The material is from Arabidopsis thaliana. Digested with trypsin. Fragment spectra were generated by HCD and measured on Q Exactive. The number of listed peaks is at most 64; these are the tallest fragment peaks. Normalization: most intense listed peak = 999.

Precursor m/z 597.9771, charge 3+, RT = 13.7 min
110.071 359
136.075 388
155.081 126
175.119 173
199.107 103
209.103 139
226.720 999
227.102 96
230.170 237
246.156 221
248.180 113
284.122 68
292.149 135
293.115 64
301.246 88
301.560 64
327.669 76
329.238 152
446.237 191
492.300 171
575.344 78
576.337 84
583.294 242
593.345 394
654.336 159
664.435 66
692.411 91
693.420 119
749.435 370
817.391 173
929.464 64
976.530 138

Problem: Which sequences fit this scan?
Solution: [+229.1629]-VYTVGPEYAHAEAR
Confidence: 99%

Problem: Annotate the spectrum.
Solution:
- b3, 593.35
- Y immonium, 136.08
- b5, 749.44
- H immonium, 110.07
- y5, 583.29
- tag ion, 230.17
- y2, 246.16
- y4, 446.24
- y7, 817.39
- y1, 175.12
- b2, 492.30
- y6, 654.34
- b1, 329.24
- internal AH, 209.10
- y5^2, 292.15
- internal GP, 155.08
- internal PE-CO, 199.11
- internal PE, 227.10
- b4, 692.41
- a1, 301.25
- b3-H2O, 575.34
- y6^2, 327.67
- internal GPE, 284.12
- internal EY, 293.12

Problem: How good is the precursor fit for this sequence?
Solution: Expected m/z 597.9791; deviation -3.3 ppm.

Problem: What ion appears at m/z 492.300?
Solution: The peak at m/z 492.300 belongs to b2, i.e. the first 2 residues (VY), charge 1+.

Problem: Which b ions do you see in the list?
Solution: b1, b2, b3, b4 and b5.